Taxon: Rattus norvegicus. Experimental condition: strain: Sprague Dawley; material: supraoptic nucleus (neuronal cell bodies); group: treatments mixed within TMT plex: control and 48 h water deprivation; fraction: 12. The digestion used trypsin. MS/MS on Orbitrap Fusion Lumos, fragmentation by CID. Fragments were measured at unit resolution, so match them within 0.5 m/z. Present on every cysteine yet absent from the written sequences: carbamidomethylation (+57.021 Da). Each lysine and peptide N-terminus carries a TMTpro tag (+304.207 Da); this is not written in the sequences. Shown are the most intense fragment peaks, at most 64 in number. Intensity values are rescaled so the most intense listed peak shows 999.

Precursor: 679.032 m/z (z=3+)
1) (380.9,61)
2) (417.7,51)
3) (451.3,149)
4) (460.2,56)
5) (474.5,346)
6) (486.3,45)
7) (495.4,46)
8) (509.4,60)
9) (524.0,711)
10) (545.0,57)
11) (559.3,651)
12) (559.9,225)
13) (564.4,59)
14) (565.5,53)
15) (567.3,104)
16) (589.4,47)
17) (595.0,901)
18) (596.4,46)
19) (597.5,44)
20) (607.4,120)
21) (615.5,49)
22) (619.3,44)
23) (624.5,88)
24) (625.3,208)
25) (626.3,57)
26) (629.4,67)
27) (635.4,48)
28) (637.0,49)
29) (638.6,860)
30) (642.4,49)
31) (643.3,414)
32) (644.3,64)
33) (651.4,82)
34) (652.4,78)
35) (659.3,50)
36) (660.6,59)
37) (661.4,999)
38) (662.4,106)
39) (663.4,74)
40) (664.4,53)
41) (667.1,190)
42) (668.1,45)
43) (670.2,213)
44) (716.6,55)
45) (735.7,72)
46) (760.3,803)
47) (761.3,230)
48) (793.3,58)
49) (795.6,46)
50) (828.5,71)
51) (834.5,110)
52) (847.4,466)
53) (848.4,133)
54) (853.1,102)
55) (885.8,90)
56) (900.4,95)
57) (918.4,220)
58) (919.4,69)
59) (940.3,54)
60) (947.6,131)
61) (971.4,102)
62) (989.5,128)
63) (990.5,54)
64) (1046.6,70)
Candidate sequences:
  DFLPGLVAASPGQESSR (0.99)
Monoisotopic mass: 2034.0707 Da; Explained intensity: 58%; Bonds covered: 7 of 16; From protein: Apoptosis-associated tyrosine kinase (Aatk, A0ABK0M0C0); Position in protein: 738-754; Protein's organism: Rattus norvegicus; Measured neutral mass: 2034.074 Da
Fragment assignments: y7 (760.3); y8 (847.4); y9 (918.4); y10 (989.5); y10(2+) (495.4); y11(2+) (545.0); b2 (567.3); b5 (834.5); b6 (947.6); b6(2+) (474.5); b7 (1046.6); b7(2+) (524.0); b8(2+) (559.3); b9(2+) (595.0); b10(2+) (638.6); y9-H2O (900.4); y10-H2O (971.4); y7 M+1 (761.3); y8 M+1 (848.4); y9 M+1 (919.4); y10 M+1 (990.5)